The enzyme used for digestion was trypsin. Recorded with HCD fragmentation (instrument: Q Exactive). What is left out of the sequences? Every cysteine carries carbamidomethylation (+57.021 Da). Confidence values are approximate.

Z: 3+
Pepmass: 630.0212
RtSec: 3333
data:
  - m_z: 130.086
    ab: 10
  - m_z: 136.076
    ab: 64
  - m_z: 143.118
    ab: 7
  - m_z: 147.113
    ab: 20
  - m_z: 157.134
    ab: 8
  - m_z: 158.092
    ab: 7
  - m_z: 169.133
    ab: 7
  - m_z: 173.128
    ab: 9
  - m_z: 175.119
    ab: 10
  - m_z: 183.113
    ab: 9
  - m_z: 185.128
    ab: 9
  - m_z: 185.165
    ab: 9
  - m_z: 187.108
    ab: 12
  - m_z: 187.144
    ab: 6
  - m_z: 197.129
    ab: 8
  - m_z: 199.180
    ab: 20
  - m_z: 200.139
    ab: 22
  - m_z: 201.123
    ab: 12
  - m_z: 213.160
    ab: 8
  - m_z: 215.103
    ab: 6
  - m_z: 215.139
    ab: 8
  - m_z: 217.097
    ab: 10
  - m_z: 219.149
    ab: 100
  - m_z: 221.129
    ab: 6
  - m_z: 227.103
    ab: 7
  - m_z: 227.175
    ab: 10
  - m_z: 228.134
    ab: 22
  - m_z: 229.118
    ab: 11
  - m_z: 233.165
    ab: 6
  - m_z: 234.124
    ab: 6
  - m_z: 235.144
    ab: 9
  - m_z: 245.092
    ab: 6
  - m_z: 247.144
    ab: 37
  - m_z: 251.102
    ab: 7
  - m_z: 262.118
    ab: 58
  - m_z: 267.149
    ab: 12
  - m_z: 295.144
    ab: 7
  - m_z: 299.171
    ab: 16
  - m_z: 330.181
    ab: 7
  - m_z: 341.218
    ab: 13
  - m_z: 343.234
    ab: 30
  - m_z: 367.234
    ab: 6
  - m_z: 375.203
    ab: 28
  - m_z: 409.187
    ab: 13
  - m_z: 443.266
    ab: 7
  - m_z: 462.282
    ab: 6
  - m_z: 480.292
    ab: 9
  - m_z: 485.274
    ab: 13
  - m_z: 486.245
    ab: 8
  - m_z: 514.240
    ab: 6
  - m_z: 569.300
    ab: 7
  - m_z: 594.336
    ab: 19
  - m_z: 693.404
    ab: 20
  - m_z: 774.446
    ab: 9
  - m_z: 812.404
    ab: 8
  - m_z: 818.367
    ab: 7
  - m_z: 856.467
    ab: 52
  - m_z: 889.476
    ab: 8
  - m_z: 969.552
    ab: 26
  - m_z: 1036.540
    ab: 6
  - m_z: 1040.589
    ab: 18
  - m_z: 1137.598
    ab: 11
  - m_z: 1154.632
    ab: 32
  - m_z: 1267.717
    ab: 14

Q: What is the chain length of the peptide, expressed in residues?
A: 16 residues.

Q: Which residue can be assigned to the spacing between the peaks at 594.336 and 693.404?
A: They sit 99.068 apart, and that matches valine (V) (residue mass 99.068).

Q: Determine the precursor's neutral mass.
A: Subtract 1.00728 from the m/z and multiply the result by 3: 1887.042 Da.

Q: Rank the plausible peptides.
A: VFFNLLNALYVNHPVK, 0.99

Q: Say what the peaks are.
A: 219.149 a2+, 136.076 imm(Y), 262.118 int FN, 856.467 y7+, 247.144 b2+, 1154.632 y10+, 343.234 y3+, 375.203 int FNL, 969.552 y8+, 200.139 int NL-CO, 228.134 int NL, 199.180 int LL-CO, 693.404 y6+, 147.113 y1+, 594.336 y5+, 1040.589 y9+, 299.171 int LNA, 1267.717 y11+, 341.218 int NLL, 409.187 int FFN, 267.149 int FF-CO, 1137.598 y10-NH3+, 227.175 int LL, 130.086 y1-NH3+, 480.292 y4+, 185.128 int AL, 157.134 int AL-CO, 197.129 int PV, 295.144 int FF, 169.133 int PV-CO, 462.282 y4-H2O+, 514.240 int YVNH, 234.124 int FN-CO

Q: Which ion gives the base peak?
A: The identity of the m/z 219.149 peak is a2+: the first 2 residues (VF), charge 1+, minus CO.

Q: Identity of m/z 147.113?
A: The peak at m/z 147.113 is y1+: the last residue (K), charge 1+.

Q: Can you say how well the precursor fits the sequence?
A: Calculated m/z 630.0208 implies an error of +0.6 ppm.

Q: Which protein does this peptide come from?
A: M16 family peptidase (Cst_c21890, L7VUB3, Thermoclostridium stercorarium), residues 154 to 169.